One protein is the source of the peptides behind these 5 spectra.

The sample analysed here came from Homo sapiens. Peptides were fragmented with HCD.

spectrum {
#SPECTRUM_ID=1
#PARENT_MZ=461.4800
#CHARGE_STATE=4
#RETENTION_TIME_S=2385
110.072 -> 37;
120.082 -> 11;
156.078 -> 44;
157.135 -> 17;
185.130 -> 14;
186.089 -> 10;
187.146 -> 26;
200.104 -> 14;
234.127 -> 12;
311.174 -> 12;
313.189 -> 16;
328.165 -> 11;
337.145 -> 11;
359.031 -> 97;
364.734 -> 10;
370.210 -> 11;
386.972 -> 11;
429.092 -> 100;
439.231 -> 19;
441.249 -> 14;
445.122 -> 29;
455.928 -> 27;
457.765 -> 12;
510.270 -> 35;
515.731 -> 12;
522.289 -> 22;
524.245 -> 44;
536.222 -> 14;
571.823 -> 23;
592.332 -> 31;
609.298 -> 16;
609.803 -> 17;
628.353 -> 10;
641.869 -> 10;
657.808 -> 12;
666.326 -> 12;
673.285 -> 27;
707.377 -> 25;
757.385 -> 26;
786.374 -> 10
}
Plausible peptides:
#1 IAQGAANGINFLHENHH [0.99]
Assignments:
| m/z | ion |
|---|---|
| 156.08 | y1 |
| 536.22 | y4 |
| 673.29 | y5 |
| 337.15 | y5 2+ |
| 786.37 | y6 |
| 524.25 | y8 2+ |
| 609.30 | y10 2+ |
| 666.33 | y11 2+ |
| 185.13 | b2 |
| 313.19 | b3 |
| 370.21 | b4 |
| 441.25 | b5 |
| 515.73 | y8-NH3 2+ |
| 657.81 | y11-NH3 2+ |
| 157.14 | a2 |
| 200.10 | int GAA |
| 328.17 | int AQGA |
| 110.07 | immonium H |
| 120.08 | immonium F |
| 609.80 | y10 2+ isotope |

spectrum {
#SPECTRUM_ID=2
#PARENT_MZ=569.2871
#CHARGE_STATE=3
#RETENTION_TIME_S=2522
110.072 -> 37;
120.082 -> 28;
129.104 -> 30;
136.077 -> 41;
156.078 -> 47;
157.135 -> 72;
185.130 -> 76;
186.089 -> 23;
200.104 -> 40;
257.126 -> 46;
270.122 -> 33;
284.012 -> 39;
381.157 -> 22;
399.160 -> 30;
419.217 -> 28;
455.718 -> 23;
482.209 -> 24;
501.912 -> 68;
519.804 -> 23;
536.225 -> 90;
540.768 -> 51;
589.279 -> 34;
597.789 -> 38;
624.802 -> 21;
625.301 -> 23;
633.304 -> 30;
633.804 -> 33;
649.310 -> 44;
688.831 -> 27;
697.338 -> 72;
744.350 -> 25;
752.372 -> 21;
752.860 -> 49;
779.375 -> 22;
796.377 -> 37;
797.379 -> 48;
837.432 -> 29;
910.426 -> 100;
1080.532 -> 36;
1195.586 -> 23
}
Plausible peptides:
#1 IAQGAANGINFLHENH [0.99]
Assignments:
| m/z | ion |
|---|---|
| 156.08 | y1 |
| 270.12 | y2 |
| 399.16 | y3 |
| 536.23 | y4 |
| 649.31 | y5 |
| 796.38 | y6 |
| 910.43 | y7 |
| 455.72 | y7 2+ |
| 1080.53 | y9 |
| 540.77 | y9 2+ |
| 597.79 | y10 2+ |
| 633.30 | y11 2+ |
| 697.34 | y13 2+ |
| 185.13 | b2 |
| 381.16 | y3-H2O |
| 589.28 | y10-NH3 2+ |
| 624.80 | y11-NH3 2+ |
| 688.83 | y13-NH3 2+ |
| 752.37 | y14-H2O 2+ |
| 752.86 | y14-NH3 2+ |
| 157.14 | a2 |
| 186.09 | int QG |
| 200.10 | int AQ |
| 257.13 | int AQG |
| 110.07 | immonium H |
| 120.08 | immonium F |
| 625.30 | y11-NH3 2+ isotope |
| 633.80 | y11 2+ isotope |

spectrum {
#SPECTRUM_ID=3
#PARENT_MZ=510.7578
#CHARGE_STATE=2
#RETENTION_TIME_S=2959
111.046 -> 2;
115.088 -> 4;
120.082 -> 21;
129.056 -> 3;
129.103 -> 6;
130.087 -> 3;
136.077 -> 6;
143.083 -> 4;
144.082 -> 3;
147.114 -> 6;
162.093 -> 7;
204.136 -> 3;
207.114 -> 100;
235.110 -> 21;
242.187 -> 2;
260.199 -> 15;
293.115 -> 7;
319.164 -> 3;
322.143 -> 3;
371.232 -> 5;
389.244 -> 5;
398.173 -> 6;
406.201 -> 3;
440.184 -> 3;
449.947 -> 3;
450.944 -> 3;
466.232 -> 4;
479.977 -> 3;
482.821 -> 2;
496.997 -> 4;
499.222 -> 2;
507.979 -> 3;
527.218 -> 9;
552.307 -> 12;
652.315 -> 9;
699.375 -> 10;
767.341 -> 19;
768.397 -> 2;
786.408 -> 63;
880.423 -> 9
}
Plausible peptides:
#1 SFSFYELK [0.99]
Assignments:
| m/z | ion |
|---|---|
| 147.11 | y1 |
| 260.20 | y2 |
| 389.24 | y3 |
| 552.31 | y4 |
| 699.38 | y5 |
| 786.41 | y6 |
| 235.11 | b2 |
| 322.14 | b3 |
| 129.10 | y1-H2O |
| 130.09 | y1-NH3 |
| 242.19 | y2-H2O |
| 371.23 | y3-H2O |
| 768.40 | y6-H2O |
| 207.11 | a2 |
| 293.12 | int YE |
| 398.17 | int SFY |
| 406.20 | int YEL |
| 440.18 | int FYE |
| 527.22 | int SFYE |
| 120.08 | immonium F |
| 136.08 | immonium Y |

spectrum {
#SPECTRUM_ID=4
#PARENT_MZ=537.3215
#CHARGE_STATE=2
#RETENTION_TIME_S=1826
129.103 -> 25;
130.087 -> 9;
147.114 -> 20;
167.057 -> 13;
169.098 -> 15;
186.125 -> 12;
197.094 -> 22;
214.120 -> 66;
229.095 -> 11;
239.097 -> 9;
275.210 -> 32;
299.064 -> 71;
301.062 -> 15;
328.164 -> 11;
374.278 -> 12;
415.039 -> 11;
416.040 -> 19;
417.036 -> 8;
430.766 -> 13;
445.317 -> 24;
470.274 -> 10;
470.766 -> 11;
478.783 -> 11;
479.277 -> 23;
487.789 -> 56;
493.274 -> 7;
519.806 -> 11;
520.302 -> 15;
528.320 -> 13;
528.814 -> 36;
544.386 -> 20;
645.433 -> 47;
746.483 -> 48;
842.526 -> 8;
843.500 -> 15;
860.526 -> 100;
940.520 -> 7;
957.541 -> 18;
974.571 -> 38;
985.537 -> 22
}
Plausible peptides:
#1 VNNTTVAVKK [0.99]
Assignments:
| m/z | ion |
|---|---|
| 147.11 | y1 |
| 275.21 | y2 |
| 374.28 | y3 |
| 445.32 | y4 |
| 544.39 | y5 |
| 645.43 | y6 |
| 746.48 | y7 |
| 860.53 | y8 |
| 430.77 | y8 2+ |
| 974.57 | y9 |
| 487.79 | y9 2+ |
| 214.12 | b2 |
| 328.16 | b3 |
| 129.10 | y1-H2O |
| 130.09 | y1-NH3 |
| 843.50 | y8-NH3 |
| 957.54 | y9-NH3 |
| 478.78 | y9-H2O 2+ |
| 479.28 | y9-NH3 2+ |
| 197.09 | b2-NH3 |
| 186.13 | a2 |
| 528.32 | precursor-H2O 2+ |
| 528.81 | precursor-NH3 2+ |
| 229.10 | int NN |

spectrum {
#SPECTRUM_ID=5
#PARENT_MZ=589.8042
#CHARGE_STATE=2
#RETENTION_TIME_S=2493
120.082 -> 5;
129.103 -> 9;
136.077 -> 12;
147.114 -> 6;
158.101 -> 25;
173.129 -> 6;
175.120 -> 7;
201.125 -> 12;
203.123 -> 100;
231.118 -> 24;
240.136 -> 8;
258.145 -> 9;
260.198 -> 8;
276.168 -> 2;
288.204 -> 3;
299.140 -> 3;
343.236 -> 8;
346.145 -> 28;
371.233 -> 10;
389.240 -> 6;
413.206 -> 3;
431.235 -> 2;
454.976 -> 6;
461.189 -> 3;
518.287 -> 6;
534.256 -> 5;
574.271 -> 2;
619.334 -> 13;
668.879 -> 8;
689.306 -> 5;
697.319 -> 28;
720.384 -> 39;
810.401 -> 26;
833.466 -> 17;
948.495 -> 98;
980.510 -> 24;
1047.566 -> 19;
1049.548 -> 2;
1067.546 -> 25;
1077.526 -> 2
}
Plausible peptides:
#1 MVDITTEELK [0.99]
Assignments:
| m/z | ion |
|---|---|
| 147.11 | y1 |
| 260.20 | y2 |
| 389.24 | y3 |
| 518.29 | y4 |
| 619.33 | y5 |
| 720.38 | y6 |
| 833.47 | y7 |
| 948.50 | y8 |
| 1047.57 | y9 |
| 231.12 | b2 |
| 346.15 | b3 |
| 129.10 | y1-H2O |
| 371.23 | y3-H2O |
| 203.12 | a2 |
| 461.19 | int TTEE |

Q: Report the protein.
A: Interleukin-1 receptor-associated kinase 4 (IRAK4, Q9NWZ3).

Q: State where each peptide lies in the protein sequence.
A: SFSFYELK (167-174), VNNTTVAVKK (205-214), MVDITTEELK (218-227), IAQGAANGINFLHENH (291-306), IAQGAANGINFLHENHH (291-307).

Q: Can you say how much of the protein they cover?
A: 45 out of 460 residues (10%).